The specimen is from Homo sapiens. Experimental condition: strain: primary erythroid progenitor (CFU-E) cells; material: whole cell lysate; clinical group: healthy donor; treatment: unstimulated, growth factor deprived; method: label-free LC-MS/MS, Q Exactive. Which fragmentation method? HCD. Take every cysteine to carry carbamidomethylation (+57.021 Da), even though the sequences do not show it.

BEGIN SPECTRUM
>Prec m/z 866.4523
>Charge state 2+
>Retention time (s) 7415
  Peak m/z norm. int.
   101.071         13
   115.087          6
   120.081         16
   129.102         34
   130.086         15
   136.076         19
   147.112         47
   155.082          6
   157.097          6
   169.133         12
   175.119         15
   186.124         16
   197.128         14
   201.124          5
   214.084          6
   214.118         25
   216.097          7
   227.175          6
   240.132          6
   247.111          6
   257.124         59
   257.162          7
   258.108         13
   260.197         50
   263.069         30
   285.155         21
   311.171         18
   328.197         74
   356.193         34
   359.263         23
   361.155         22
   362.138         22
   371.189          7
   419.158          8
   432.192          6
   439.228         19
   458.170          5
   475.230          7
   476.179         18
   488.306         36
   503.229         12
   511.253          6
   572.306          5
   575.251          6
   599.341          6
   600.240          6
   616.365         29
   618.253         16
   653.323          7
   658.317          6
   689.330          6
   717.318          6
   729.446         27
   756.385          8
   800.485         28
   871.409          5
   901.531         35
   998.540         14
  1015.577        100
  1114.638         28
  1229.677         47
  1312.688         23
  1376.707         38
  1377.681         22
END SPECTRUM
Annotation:
m/z 147.11: y1 +K
m/z 260.20: y2 +L
m/z 359.26: y3 +V
m/z 488.31: y4 +E
m/z 616.37: y5 +Q
m/z 729.45: y6 +L
m/z 800.49: y7 +A
m/z 901.53: y8 +T
m/z 1015.58: y9 +N
m/z 1114.64: y10 +V
m/z 1229.68: y11 +D
m/z 1376.71: y12 +M[Oxidation]
m/z 257.12: b4
m/z 356.19: b5 +V
m/z 503.23: b6 +M[Oxidation]
m/z 618.25: b7 +D
m/z 717.32: b8 +V
m/z 129.10: y1-H2O
m/z 130.09: y1-NH3
m/z 599.34: y5-NH3
m/z 998.54: y9-NH3
m/z 439.23: b6-CH4SO
m/z 600.24: b7-H2O
m/z 653.32: b8-CH4SO
m/z 115.09: a2
m/z 328.20: a5
m/z 475.23: a6
m/z 689.33: a8
m/z 157.10: internal GV
m/z 186.12: internal VN-CO
m/z 214.12: internal VN
m/z 216.10: internal NT
m/z 247.11: internal VM[Oxidation]
m/z 258.11: internal QE
m/z 263.07: internal M[Oxidation]D
m/z 285.16: internal AGGV
m/z 361.16: internal GGVM[Oxidation]
m/z 362.14: internal VM[Oxidation]D
m/z 371.19: internal LQE
m/z 419.16: internal GVM[Oxidation]D
m/z 476.18: internal M[Oxidation]DVN
m/z 101.07: Imm-Q
Sequence: AAGGVM[Oxidation]DVNTALQEVLK (very strong, 99%)
Modified residues: oxidation on M6
Formula: C73H126N20O26S
Calculated mass: 1730.8873 Da
Neutral mass: 1730.890 Da
Order not shown by the fragments: A1-G4